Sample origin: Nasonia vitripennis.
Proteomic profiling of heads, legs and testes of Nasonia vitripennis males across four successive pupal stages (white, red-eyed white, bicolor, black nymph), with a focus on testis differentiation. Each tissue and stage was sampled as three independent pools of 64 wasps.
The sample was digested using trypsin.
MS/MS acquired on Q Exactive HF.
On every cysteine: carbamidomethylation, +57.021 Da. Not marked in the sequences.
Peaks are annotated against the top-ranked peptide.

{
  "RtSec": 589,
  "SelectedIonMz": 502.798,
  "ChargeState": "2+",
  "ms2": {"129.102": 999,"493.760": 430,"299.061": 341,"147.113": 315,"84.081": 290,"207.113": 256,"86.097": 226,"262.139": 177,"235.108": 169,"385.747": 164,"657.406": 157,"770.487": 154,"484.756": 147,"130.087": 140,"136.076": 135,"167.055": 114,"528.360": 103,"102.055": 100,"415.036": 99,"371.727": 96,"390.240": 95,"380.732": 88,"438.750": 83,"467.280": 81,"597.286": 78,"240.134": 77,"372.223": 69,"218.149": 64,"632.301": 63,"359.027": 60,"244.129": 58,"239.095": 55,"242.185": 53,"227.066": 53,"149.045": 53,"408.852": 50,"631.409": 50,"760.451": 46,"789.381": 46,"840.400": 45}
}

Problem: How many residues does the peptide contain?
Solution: The peptide has 8 residues.

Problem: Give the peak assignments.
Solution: y1 147.11, y4 528.36, y5 657.41, y6 770.49, y6++ 385.75, y7++ 467.28, b2 235.11, y1-H2O 129.10, y1-NH3 130.09, a2 207.11, K-NH3 immonium 84.08, L/I immonium 86.10, E immonium 102.06, Y immonium 136.08

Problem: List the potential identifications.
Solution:
#1 AYLEKRPK (0.99)

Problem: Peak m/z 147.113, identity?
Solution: The signal at m/z 147.113 is annotated y1: the last residue (K), charge 1+.